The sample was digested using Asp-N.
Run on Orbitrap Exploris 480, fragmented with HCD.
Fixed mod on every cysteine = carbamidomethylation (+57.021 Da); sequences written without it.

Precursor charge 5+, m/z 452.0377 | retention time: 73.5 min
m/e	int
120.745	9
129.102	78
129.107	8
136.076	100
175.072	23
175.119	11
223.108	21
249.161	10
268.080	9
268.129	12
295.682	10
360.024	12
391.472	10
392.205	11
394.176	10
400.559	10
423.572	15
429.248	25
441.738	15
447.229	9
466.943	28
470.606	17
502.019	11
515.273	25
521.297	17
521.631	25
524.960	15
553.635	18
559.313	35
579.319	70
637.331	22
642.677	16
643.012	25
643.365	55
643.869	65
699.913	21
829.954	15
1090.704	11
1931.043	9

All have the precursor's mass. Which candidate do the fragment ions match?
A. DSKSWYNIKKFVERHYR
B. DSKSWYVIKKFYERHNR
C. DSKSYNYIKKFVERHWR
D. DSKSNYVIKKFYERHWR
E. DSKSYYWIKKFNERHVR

Option C. Totals of matched b and y ions: 2 for A, 2 for B, 12 for C, 4 for D and 3 for E.

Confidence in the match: 99%
Peak annotations:
136.076: immonium Y
175.072: a2
175.119: y1
392.205: y5++
429.248: y9+++
441.738: y6++
466.943: y10+++
515.273: y7++
521.297: y11+++
521.631: y11+++ M+1
559.313: y12+++
579.319: y8++
637.331: y4-NH3
642.677: y14+++
643.012: y14+++ M+1
643.365: y9++
643.869: y9++ M+1
699.913: y10++
829.954: y12-NH3++